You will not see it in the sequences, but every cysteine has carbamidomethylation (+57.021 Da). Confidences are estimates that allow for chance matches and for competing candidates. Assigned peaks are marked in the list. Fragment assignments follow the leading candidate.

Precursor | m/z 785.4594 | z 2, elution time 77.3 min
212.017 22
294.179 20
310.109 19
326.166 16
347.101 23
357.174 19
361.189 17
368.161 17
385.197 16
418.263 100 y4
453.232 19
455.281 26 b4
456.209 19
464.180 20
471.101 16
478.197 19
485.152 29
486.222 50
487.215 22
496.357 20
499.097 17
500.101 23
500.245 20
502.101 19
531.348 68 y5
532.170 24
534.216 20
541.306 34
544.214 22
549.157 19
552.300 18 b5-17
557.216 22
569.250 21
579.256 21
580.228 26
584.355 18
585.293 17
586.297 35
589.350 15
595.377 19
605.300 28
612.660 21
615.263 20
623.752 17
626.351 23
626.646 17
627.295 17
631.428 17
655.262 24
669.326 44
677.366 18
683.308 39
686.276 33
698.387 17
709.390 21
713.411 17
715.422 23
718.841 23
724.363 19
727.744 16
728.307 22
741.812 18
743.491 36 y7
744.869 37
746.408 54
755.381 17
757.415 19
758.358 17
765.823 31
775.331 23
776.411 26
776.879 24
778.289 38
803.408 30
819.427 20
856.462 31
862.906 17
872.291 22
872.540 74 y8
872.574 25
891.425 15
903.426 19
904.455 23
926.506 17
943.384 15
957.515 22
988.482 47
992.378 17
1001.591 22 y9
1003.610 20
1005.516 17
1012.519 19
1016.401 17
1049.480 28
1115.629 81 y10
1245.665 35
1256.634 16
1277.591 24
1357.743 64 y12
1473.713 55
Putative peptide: IVIENEELVLGLTK (confidence 99%)
Elemental formula: C71H124N16O23
Calculated mass: 1568.9025 Da
Share of listed intensity explained: 19%
Backbone bonds with an ion: 7 of 13
Precursor neutral mass: 1568.904 Da

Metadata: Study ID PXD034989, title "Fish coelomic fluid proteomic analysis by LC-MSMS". Peptides were produced with trypsin as the protease. The mass spectrometer was timsTOF Pro.